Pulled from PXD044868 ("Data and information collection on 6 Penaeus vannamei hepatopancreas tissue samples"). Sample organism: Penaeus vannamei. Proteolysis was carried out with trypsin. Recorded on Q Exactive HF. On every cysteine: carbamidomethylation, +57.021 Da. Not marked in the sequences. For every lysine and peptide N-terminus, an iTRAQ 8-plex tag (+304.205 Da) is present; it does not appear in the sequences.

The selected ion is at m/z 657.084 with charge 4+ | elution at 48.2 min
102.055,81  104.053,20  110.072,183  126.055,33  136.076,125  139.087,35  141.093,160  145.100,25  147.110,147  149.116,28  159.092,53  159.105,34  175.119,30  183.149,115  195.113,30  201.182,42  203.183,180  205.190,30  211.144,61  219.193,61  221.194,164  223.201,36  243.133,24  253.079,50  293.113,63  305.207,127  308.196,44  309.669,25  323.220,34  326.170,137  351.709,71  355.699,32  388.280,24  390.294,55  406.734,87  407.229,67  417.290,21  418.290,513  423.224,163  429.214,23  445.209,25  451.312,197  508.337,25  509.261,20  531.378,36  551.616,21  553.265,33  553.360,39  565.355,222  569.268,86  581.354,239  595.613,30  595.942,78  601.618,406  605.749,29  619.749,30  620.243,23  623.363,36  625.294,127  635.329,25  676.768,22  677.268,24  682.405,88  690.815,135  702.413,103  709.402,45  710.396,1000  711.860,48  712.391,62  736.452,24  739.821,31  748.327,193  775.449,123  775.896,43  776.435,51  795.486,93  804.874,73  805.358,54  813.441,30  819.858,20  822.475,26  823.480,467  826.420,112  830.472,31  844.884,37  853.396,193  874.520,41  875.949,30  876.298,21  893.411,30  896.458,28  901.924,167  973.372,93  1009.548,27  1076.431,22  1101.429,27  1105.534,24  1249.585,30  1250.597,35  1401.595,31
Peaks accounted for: y1 +K = 451.312, y2 +N = 565.355, y3 +H = 702.413, y3^2 = 351.709, y4 +Q = 830.472, y6 +CD = 1105.534, y6^2 = 553.265, y8 +GS = 1249.585, y8^2 = 625.294, y9^2 +M = 690.815, y10^2 +D = 748.327, y11^2 +L = 804.874, y12^2 +P = 853.396, y12^3 = 569.268, y13^2 +P = 901.924, y13^3 = 601.618, b1 +L = 418.290, b2 +Y = 581.354, b3 +E = 710.396, b4 +L = 823.480, y4-17 = 813.441, y4-17^2 = 407.229, y10-17^2 = 739.821, y12-17^2 = 844.884, y13-17^2 = 893.411, a1 = 390.294, a2 = 553.360, a3 = 682.405, a4 = 795.486, int LP-28 = 183.149, int PP = 195.113, int LP = 211.144, int EL = 243.133, int YE = 293.113, int LPP = 308.196, int PLD = 326.170, int PPLD = 423.224, Imm-E = 102.055, Imm-M = 104.053, Imm-H = 110.072, Imm-Y = 136.076, y8 M+1 = 1250.597
Match: LYELPPLDMGSCDQHNK, high
Modifications: only the fixed ones | Explained intensity: 67% | Backbone bonds with an ion: 14 of 16 | Protein's organism: Penaeus vannamei | Measured neutral mass: 2624.307 Da